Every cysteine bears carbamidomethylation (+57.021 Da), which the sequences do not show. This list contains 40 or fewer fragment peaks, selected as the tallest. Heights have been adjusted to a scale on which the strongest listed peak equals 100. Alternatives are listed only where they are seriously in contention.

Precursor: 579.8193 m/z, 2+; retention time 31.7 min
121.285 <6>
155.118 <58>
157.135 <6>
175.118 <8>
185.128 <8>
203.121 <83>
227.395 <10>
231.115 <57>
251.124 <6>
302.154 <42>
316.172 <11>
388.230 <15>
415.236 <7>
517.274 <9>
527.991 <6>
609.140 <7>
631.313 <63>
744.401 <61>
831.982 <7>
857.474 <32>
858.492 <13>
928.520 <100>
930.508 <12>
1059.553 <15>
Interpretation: VMALINEAAAR
Match confidence: 99%
PTMs: none
Elemental formula: C49H87N15O15S
Calculated monoisotopic mass: 1157.6227 Da
Precursor error: +1.2 ppm
Intensity explained: 79%
Bond coverage: 8 of 10
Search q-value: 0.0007
Protein: DNA polymerase III subunit tau (dnaX, P06710)
Protein positions: 264-274
Precursor neutral mass: 1157.624 Da
Fragment assignments: 175.118 = y1; 388.230 = y4; 517.274 = y5; 631.313 = y6; 744.401 = y7; 857.474 = y8; 928.520 = y9; 1059.553 = y10; 231.115 = b2; 302.154 = b3; 415.236 = b4; 203.121 = a2; 157.135 = int(AL-28); 185.128 = int(AL)

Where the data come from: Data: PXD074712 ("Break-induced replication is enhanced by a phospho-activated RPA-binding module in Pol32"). The study's record names Escherichia coli and Saccharomyces cerevisiae. Experimental condition: material: recombinant Trx-Pol32 RBM (aa 248-264) fusion protein expressed in E. coli; treatment: in vitro kinase reaction with TAP-tagged Rim11. The proteins were cleaved with trypsin. Fragmentation was carried out by HCD, with Orbitrap Exploris 480 as the instrument.